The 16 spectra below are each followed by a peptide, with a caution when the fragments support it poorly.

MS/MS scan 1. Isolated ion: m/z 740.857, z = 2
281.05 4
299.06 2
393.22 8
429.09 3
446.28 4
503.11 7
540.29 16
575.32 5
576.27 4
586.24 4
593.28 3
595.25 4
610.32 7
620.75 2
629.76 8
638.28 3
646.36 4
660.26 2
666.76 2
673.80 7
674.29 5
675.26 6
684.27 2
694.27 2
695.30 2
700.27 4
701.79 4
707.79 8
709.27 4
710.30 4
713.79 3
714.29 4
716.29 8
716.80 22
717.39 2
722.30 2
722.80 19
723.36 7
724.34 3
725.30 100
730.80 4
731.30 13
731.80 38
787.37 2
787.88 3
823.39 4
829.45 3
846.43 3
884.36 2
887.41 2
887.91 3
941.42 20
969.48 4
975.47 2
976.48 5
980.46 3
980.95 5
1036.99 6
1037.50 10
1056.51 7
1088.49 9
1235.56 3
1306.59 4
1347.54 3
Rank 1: [-17.0265]-QAIESSDNIFFAR
Probability: 99%
Modified residues: cyclisation to pyroglutamate on the N-terminus
Ions assigned: {"y3": 393.22, "y4": 540.29, "y8": 969.48, "y9": 1056.51, "y10++": 593.28, "b7": 714.29, "b9": 941.42, "b10": 1088.49, "b11": 1235.56, "b12": 1306.59}

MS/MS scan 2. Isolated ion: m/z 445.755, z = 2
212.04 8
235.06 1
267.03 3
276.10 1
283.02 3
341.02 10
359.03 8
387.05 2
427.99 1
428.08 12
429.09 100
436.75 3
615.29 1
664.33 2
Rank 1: LLTMIDGK
Probability: 60%
Ions assigned: {"y6": 664.33, "prec-H2O++": 436.75}

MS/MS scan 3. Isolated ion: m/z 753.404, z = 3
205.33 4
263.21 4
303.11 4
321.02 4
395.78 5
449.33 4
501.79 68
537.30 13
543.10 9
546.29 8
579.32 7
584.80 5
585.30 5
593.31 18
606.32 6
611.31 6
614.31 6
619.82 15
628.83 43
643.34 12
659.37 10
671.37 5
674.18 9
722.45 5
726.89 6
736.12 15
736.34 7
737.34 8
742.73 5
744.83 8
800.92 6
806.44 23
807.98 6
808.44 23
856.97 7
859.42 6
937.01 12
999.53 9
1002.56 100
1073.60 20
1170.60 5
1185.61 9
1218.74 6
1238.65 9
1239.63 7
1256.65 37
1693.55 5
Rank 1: GTNIGSISLDNIAPVFIDVANK
Probability: 90%
Modified residues: none
Ions assigned: {"y5": 546.29, "y6": 659.37, "y7": 806.44, "y9": 1002.56, "y9++": 501.79, "y10": 1073.60, "y10++": 537.30, "y15++": 808.44, "y18++": 937.01, "b7": 643.34, "b12": 1185.61, "b13": 1256.65, "b13-H2O": 1238.65, "b13-NH3": 1239.63}

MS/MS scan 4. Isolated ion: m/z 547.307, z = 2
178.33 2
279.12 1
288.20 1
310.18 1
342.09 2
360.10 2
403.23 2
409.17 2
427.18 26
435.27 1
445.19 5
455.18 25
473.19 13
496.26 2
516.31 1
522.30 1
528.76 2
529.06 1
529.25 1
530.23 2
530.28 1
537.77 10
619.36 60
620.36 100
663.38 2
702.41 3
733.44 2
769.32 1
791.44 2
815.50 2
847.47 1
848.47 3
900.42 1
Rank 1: MFIGAISNLK
Probability: 60%
Ions assigned: {"y7": 702.41, "y8": 815.50, "b2": 279.12}

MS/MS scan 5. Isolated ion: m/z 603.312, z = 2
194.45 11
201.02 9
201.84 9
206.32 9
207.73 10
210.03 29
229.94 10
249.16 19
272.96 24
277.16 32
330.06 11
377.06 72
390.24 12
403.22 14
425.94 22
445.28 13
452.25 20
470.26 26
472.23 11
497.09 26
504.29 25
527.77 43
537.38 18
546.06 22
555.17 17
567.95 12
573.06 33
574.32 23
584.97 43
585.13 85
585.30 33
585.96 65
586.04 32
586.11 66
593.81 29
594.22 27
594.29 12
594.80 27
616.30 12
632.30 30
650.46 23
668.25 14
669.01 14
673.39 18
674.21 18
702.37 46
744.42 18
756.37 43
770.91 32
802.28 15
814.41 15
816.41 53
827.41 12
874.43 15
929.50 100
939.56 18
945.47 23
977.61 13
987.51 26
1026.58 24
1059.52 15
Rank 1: AFDQAVELANK
Probability: 90%
Modified residues: none; Source protein: Phosphoglucomutase (pgcA, Q99RE2); Protein's organism: Staphylococcus aureus
Ions assigned: {"y4": 445.28, "y5": 574.32, "y6": 673.39, "y7": 744.42, "y9": 987.51, "b6": 632.30, "b8": 874.43, "b9": 945.47, "prec-NH3++": 594.80}

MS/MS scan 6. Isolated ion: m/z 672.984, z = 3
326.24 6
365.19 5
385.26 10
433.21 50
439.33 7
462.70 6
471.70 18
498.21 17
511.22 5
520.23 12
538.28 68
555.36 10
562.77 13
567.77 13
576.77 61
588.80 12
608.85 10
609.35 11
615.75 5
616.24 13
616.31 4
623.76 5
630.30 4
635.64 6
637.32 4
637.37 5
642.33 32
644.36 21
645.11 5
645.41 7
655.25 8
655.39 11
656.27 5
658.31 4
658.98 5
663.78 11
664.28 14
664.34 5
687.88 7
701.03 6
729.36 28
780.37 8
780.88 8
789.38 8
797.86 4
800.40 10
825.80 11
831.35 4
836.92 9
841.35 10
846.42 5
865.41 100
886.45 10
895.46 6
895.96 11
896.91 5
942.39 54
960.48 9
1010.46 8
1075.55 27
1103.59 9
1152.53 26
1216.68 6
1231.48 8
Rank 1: DTWSHDVTPLPMDVFEK
Probability: 90%
Modified residues: none
Ions assigned: {"y5": 637.32, "y7": 865.41, "y7++": 433.21, "y9": 1075.55, "y9++": 538.28, "y10++": 588.80, "b7": 841.35, "b8": 942.39, "b8++": 471.70, "b9++": 520.23, "b10": 1152.53, "b10++": 576.77, "b14++": 797.86, "y8-H2O": 960.48, "b8-H2O++": 462.70, "b9-H2O++": 511.22, "b10-H2O++": 567.77}

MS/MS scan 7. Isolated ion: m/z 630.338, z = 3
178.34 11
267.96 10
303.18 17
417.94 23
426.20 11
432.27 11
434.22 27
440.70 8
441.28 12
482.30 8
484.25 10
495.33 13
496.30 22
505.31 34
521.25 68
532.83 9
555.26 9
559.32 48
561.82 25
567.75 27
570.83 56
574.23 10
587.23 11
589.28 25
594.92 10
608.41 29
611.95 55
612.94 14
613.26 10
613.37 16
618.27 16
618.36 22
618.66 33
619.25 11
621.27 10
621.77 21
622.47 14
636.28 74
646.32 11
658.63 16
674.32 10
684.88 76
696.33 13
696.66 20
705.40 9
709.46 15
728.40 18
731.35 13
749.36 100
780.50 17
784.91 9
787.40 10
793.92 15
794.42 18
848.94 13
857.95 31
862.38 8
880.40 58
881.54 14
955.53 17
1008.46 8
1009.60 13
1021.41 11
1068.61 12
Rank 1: LGKPVITATQMLDSMQR
Probability: 99%
Modified residues: none; Source protein: Pyruvate kinase (pyk, Q99TG5); Protein's organism: Staphylococcus aureus
Ions assigned: {"y2": 303.18, "y3": 434.22, "y4": 521.25, "y5": 636.28, "y6": 749.36, "y7": 880.40, "y7++": 440.70, "y8": 1008.46, "y9++": 555.26, "b5": 495.33, "b6": 608.41, "b7": 709.46, "b8": 780.50, "b9": 881.54, "b9++": 441.28, "b10": 1009.60, "b10++": 505.31, "b11++": 570.83, "b13++": 684.88, "b14++": 728.40, "b15++": 793.92, "b16++": 857.95, "y5-H2O": 618.27, "y5-NH3": 619.25, "y6-H2O": 731.35, "y7-H2O": 862.38, "y14-NH3++": 787.40, "b9-H2O++": 432.27, "b10-H2O++": 496.30, "b11-H2O++": 561.82, "b12-H2O++": 618.36, "b15-H2O++": 784.91, "b16-H2O++": 848.94, "int(PVITA)": 482.30, "b15++ isotope": 794.42}

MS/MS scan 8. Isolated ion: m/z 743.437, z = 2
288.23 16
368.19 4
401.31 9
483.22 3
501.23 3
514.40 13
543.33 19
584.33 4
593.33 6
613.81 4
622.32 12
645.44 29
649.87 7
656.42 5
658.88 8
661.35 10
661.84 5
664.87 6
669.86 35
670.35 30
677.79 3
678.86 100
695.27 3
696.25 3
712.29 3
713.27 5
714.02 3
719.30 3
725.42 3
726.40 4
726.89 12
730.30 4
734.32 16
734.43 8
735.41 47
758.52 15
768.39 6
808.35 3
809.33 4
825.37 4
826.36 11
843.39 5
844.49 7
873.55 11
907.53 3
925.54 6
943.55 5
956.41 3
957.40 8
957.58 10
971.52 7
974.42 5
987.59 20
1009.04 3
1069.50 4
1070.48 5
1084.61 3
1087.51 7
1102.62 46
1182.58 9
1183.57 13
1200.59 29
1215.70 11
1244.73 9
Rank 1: IQSSILTSIPLWK
Probability: 90%
Modified residues: none; Source protein: TelA-like protein SAV1406 (SAV1406, P60107); Protein's organism: Staphylococcus aureus
Ions assigned: {"y4": 543.33, "y5": 656.42, "y7": 844.49, "y8": 957.58, "y11": 1244.73, "b9": 943.55, "b7-H2O": 725.42, "b7-NH3": 726.40, "b9-H2O": 925.54, "prec-H2O++": 734.43}

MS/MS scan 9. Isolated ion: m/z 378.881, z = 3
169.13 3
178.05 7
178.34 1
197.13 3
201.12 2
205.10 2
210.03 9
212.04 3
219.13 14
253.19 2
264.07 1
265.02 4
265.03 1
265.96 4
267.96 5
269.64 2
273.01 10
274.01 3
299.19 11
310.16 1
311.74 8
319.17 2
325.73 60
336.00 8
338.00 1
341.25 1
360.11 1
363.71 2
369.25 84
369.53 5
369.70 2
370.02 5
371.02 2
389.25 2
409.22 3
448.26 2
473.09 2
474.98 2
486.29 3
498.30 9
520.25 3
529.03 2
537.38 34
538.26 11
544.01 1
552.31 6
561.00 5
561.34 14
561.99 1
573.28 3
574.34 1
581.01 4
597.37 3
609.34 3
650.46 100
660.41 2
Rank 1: RLEVVESFR
Probability: 90%
Modified residues: none
Ions assigned: {"y3": 409.22, "y4": 538.26, "y4++": 269.64, "y5++": 319.17, "b4": 498.30, "b5": 597.37, "b5++": 299.19, "b6++": 363.71, "y4-H2O": 520.25, "y5-H2O++": 310.16}

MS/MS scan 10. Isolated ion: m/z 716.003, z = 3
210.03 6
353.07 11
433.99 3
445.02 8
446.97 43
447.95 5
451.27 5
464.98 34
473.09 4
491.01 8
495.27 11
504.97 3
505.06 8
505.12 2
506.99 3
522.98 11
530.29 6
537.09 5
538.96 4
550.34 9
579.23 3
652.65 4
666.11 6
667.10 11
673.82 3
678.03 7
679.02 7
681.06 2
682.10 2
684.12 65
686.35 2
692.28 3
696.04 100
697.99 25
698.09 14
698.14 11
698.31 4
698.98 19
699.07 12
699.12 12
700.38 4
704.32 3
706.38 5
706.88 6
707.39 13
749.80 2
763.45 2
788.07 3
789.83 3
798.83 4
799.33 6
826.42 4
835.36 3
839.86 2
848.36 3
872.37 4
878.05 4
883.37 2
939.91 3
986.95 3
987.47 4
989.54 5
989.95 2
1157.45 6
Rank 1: YYQHEGYDTPENVVYIR
Probability: 90%
Modified residues: none
Ions assigned: {"y3": 451.27, "y4": 550.34, "y6": 763.45, "y8": 989.54, "y8++": 495.27, "b9": 1157.45, "b9++": 579.23, "b11++": 692.28, "b13++": 798.83, "b14++": 848.36, "b13-H2O++": 789.83, "b14-NH3++": 839.86, "b13++ isotope": 799.33}

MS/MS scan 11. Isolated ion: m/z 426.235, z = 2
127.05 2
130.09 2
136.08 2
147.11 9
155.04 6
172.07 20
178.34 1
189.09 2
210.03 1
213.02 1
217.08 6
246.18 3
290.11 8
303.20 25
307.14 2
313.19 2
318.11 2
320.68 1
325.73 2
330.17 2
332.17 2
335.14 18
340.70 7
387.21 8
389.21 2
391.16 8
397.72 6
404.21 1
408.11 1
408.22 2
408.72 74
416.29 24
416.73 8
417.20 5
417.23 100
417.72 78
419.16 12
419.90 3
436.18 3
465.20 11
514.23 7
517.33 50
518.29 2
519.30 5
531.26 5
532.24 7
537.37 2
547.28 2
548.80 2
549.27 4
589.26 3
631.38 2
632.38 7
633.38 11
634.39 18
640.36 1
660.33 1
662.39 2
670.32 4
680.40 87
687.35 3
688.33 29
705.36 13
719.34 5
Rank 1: GNYTLGVK
Probability: 99%
Modified residues: none; Source protein: Large ribosomal subunit protein uL5 (rplE, Q99S33); Protein's organism: Staphylococcus aureus
Ions assigned: {"y1": 147.11, "y2": 246.18, "y3": 303.20, "y4": 416.29, "y5": 517.33, "y6": 680.40, "y6++": 340.70, "y7++": 397.72, "b2": 172.07, "b3": 335.14, "b4": 436.18, "b5": 549.27, "b7": 705.36, "y1-NH3": 130.09, "y6-H2O": 662.39, "y7-NH3++": 389.21, "b2-NH3": 155.04, "b3-NH3": 318.11, "b4-NH3": 419.16, "b5-H2O": 531.26, "b5-NH3": 532.24, "b6-NH3": 589.26, "b7-H2O": 687.35, "b7-NH3": 688.33, "a3": 307.14, "prec-H2O++": 417.23, "prec-NH3++": 417.72, "imm(Y)": 136.08}

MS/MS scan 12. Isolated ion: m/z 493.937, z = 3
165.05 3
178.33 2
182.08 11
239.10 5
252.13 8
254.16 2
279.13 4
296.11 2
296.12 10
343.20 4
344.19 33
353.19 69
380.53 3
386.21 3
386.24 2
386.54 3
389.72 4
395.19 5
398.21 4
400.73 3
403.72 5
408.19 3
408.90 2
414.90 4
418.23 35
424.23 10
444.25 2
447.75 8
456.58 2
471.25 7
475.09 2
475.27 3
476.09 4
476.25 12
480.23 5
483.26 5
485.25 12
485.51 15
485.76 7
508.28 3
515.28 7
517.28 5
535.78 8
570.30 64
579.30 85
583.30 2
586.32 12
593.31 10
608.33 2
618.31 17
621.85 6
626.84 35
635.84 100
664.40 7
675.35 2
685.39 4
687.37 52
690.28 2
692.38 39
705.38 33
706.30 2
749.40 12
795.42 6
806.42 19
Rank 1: FPHAASLAVAEAPAK
Probability: 90%
Modified residues: none
Ions assigned: {"y4": 386.24, "y5": 515.28, "y6": 586.32, "y7": 685.39, "y7++": 343.20, "b8": 795.42, "b8++": 398.21, "b9++": 447.75, "b10++": 483.26, "b12++": 583.30}

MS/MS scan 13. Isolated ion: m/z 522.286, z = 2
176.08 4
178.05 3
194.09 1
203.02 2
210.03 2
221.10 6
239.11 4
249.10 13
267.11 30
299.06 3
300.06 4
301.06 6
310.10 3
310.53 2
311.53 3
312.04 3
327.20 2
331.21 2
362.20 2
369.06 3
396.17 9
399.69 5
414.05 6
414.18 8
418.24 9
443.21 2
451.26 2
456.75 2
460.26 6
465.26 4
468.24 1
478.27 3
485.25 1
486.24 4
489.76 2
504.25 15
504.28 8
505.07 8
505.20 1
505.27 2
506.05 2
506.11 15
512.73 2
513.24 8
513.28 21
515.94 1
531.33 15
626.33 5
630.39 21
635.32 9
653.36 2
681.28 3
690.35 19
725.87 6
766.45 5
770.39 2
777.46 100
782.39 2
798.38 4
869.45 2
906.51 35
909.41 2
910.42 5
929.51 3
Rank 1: HEFVLSGVR
Probability: 99%
Modified residues: none; Source protein: Probable glycine dehydrogenase (decarboxylating) subunit 2 (gcvPB, P64219); Protein's organism: Staphylococcus aureus
Ions assigned: {"y3": 331.21, "y4": 418.24, "y5": 531.33, "y6": 630.39, "y7": 777.46, "y8": 906.51, "b2": 267.11, "b3": 414.18, "b4": 513.24, "b5": 626.33, "b7": 770.39, "b8": 869.45, "b2-H2O": 249.10, "b3-H2O": 396.17, "a2": 239.11, "prec-H2O++": 513.28}

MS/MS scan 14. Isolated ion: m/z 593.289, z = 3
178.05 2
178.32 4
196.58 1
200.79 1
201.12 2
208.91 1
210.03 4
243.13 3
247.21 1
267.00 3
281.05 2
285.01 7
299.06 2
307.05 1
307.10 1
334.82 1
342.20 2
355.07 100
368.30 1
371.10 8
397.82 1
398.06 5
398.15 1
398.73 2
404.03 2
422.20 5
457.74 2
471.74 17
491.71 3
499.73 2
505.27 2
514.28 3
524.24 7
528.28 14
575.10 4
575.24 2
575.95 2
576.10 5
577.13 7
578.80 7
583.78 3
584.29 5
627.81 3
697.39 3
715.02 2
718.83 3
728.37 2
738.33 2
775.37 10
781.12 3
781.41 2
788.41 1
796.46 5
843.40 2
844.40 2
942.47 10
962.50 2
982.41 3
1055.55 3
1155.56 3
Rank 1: DLINQLVDEDVTEM[+15.9949]K
Probability: 90%
Modified residues: oxidation on M14; Source protein: Aminomethyltransferase (gcvT, P64224); Protein's organism: Staphylococcus aureus
Ions assigned: {"y4": 524.24, "y6": 738.33, "y8": 982.41, "y8++": 491.71, "y12++": 718.83, "y13++": 775.37, "b3": 342.20, "b6": 697.39, "b7": 796.46, "b10": 1155.56, "a2": 201.12}

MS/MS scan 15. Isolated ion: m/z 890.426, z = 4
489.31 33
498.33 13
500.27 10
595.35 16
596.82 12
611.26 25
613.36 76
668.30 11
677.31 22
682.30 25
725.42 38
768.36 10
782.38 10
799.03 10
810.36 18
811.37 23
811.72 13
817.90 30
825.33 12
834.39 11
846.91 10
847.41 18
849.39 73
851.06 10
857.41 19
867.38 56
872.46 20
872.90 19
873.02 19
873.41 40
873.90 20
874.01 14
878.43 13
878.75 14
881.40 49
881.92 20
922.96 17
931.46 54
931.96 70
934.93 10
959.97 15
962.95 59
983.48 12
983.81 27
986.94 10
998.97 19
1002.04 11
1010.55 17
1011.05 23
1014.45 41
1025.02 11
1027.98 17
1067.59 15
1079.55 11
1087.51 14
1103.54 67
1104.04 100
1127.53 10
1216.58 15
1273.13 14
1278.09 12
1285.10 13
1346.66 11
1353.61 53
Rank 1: TIDYHFYGQEVPIAGVAGDQQAALFGQAC[+57.0215]FER
Probability: 90%
Modified residues: carbamidomethylation on C29
Ions assigned: {"y4": 611.26, "y5": 682.30, "y6": 810.36, "y7": 867.38, "y8": 1014.45, "y9": 1127.53, "y15++": 849.39, "y18++": 962.95, "y21++": 1103.54, "b11": 1353.61, "b11++": 677.31, "b13++": 782.38, "b14++": 817.90, "b17++": 931.46, "b18++": 959.97, "b23++": 1216.58, "b24++": 1273.13, "b25++": 1346.66, "b11-H2O++": 668.30, "b17-NH3++": 922.96, "b17++ isotope": 931.96, "y21++ isotope": 1104.04}

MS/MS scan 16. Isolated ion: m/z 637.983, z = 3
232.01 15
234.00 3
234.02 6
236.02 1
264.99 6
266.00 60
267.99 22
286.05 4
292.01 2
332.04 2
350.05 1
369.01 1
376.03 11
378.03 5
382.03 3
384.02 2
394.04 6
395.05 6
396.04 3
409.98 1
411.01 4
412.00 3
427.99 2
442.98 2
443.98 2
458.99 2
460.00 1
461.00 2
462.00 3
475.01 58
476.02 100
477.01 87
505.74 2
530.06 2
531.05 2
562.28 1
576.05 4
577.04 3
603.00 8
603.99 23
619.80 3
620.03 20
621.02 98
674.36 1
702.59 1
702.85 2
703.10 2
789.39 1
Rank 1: HGHSYDTIVIDPPSFAR
Probability: 60%
Ions assigned: {"y6": 674.36, "y7": 789.39, "b9++": 505.74, "b10++": 562.28, "b11++": 619.80}

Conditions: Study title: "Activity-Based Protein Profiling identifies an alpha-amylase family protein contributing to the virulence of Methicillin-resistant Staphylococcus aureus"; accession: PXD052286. Sample: Staphylococcus aureus. Experimental condition: strain: USA300 JE2; material: cells; medium: tryptic soy agar with 100 mM MgCl2; time: 24 h growth; extract: streptavidin enrichment of probe-labelled proteins. The digesting enzyme was trypsin. Fragmentation was carried out by CID, with LTQ Orbitrap as the instrument.